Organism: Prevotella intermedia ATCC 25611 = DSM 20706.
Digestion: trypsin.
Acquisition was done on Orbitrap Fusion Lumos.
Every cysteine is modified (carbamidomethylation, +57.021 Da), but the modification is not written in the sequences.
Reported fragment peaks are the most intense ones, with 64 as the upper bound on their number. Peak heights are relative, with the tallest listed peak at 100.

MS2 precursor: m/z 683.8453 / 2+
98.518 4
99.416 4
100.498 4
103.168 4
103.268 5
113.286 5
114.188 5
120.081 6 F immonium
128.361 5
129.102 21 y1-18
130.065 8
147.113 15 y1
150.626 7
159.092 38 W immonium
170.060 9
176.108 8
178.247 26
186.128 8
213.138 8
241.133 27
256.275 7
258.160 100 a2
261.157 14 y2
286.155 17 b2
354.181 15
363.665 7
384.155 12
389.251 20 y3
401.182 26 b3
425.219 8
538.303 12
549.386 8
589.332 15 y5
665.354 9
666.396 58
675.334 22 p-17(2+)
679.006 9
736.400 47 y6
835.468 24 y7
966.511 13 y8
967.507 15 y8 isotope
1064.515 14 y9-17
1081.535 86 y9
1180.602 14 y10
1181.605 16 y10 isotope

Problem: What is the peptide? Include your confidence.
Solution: WVDMVFAEKNK 0.99

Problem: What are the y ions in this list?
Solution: y1, y2, y3, y5, y6, y7, y8, y9 and y10.

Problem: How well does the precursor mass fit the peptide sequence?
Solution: Referenced to the computed m/z of 683.8448, the error is +0.7 ppm.

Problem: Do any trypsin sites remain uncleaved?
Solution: 1 found, after K9.

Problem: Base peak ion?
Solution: m/z 258.160 = a2; the first 2 residues (WV), charge 1+, minus CO.